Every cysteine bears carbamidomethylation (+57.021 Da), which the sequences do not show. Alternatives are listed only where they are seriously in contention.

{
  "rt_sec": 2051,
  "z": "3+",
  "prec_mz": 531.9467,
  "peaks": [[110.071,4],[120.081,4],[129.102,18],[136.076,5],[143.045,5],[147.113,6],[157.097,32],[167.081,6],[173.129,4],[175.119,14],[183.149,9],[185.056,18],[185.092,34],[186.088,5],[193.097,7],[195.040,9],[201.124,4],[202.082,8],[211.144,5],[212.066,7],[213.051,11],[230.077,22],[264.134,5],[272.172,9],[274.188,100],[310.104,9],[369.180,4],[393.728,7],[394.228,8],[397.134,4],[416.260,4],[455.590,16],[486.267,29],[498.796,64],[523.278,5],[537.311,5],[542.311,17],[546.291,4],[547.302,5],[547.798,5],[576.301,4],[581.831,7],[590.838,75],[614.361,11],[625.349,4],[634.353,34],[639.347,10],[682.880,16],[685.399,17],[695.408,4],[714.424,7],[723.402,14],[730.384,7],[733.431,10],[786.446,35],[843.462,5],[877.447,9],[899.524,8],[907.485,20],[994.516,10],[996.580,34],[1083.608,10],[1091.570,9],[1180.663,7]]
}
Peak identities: 175.119 is y1; 274.188 is y2; 486.267 is y4; 614.361 is y5; 685.399 is y6; 786.446 is y7; 393.728 is y7++; 899.524 is y8; 996.580 is y9; 498.796 is y9++; 1083.608 is y10; 542.311 is y10++; 1180.663 is y11; 590.838 is y11++; 634.353 is y12++; 682.880 is y13++; 455.590 is y13+++; 230.077 is b2; 581.831 is y11-H2O++; 625.349 is y12-H2O++; 212.066 is b2-H2O; 213.051 is b2-NH3; 310.104 is b3-NH3; 397.134 is b4-NH3; 202.082 is a2; 157.097 is int. PS-CO; 167.081 is int. PS-H2O; 183.149 is int. PI-CO; 185.092 is int. PS; 211.144 is int. PI; 369.180 is int. PSPS
Peptide call: DNPSPSPITAKPDVR
Probability: 0.99
Calculated mass: 1592.8158 Da; Error: +1.5 ppm; Intensity explained: 72%; Cleavages seen: 12 of 14; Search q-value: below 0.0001; Organism: Toxoplasma gondii

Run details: Sample species: Toxoplasma gondii ME49. Sample details: strain: ME49; extract: in-gel tryptic digest. The protease used was trypsin. Tandem mass spectra were obtained on Orbitrap Eclipse.